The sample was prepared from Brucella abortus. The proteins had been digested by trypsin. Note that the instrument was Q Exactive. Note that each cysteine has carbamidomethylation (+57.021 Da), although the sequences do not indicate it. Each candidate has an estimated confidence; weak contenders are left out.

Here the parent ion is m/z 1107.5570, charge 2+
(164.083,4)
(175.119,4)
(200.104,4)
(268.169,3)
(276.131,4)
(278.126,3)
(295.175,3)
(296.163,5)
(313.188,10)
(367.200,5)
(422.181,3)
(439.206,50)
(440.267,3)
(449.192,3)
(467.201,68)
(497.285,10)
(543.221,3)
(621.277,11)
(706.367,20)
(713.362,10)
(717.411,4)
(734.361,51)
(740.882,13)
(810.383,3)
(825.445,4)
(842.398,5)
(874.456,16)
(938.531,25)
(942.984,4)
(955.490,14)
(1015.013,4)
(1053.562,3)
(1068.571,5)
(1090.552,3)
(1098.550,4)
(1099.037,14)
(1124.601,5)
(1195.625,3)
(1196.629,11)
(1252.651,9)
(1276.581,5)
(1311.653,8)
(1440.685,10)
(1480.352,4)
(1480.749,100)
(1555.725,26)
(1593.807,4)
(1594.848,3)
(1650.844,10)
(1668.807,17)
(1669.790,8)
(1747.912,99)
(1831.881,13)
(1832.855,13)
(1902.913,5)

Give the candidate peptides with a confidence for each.
#1 ANSGHPGLPMGAADIATTLYTR: 0.99

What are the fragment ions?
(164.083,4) none
(175.119,4) y1
(200.104,4) internal GAA
(268.169,3) none
(276.131,4) none
(278.126,3) none
(295.175,3) none
(296.163,5) none
(313.188,10) none
(367.200,5) none
(422.181,3) none
(439.206,50) a5
(440.267,3) none
(449.192,3) b5-H2O
(467.201,68) b5
(497.285,10) none
(543.221,3) internal PMGAAD
(621.277,11) b7
(706.367,20) a8
(713.362,10) none
(717.411,4) none
(734.361,51) b8
(740.882,13) y14^2
(810.383,3) none
(825.445,4) y7
(842.398,5) none
(874.456,16) y17^2
(938.531,25) y8
(942.984,4) y18^2
(955.490,14) none
(1015.013,4) y20^2
(1053.562,3) y9
(1068.571,5) none
(1090.552,3) none
(1098.550,4) precursor-H2O^2
(1099.037,14) precursor-NH3^2
(1124.601,5) y10
(1195.625,3) y11
(1196.629,11) none
(1252.651,9) y12
(1276.581,5) b14
(1311.653,8) none
(1440.685,10) none
(1480.352,4) none
(1480.749,100) y14
(1555.725,26) none
(1593.807,4) y15
(1594.848,3) none
(1650.844,10) y16
(1668.807,17) none
(1669.790,8) none
(1747.912,99) y17
(1831.881,13) none
(1832.855,13) none
(1902.913,5) none